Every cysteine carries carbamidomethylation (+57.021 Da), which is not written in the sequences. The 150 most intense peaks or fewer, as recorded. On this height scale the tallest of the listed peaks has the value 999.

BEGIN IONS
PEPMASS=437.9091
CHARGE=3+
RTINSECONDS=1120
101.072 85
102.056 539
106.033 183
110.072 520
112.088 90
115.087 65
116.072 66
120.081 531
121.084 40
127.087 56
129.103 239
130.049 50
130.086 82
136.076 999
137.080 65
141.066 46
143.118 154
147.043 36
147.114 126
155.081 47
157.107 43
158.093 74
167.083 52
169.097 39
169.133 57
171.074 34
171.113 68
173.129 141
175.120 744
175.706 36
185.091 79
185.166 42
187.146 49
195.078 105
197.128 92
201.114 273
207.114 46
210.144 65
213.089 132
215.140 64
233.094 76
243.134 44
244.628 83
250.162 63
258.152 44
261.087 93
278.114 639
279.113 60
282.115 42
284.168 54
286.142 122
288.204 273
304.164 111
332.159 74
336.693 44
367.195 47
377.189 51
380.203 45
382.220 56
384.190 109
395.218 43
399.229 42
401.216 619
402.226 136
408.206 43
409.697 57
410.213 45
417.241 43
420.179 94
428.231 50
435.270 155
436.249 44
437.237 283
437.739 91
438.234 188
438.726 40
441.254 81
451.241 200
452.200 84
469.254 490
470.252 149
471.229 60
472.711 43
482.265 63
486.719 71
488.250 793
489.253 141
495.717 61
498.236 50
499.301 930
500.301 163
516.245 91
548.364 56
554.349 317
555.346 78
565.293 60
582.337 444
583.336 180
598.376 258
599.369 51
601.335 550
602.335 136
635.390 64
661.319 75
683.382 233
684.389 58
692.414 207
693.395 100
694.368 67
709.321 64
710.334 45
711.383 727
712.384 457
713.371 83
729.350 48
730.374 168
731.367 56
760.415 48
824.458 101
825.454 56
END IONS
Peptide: RPGASLELSPER - 99%
Molecular formula: C55H94N18O19
Theoretical neutral mass: 1310.6943 Da
Precursor mass error: +8.5 ppm
Share of listed intensity explained: 40%
Bonds covered: 8 of 11
Protein: Hydroxyproline dehydrogenase (PRODH2, Q9UF12)
Protein's organism: Homo sapiens
Annotation:
102.056: immonium E
112.088: immonium R-NH3
158.093: y1-NH3
175.120: y1
201.114: y3(2+)
244.628: y4(2+)
304.164: y2
382.220: b4
384.190: y3-NH3
401.216: y3
451.241: b5-H2O
469.254: b5
471.229: y4-NH3
488.250: y4
489.253: y4 isotope
582.337: b6
583.336: b6 isotope
601.335: y5
602.335: y5 isotope
683.382: a7
684.389: a7 isotope
711.383: b7
712.384: b7 isotope
730.374: y6
824.458: b8
825.454: b8 isotope

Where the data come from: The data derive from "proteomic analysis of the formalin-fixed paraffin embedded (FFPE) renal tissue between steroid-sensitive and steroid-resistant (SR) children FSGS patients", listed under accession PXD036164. Taxonomy: Homo sapiens. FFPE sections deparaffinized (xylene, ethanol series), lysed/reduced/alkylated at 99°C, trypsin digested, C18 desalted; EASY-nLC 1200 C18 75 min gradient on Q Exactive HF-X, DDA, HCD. The sample: material: kidney biopsy, formalin-fixed paraffin-embedded; clinical group: focal segmental glomerulosclerosis (children). The proteins were cleaved with trypsin. Frag. method: HCD.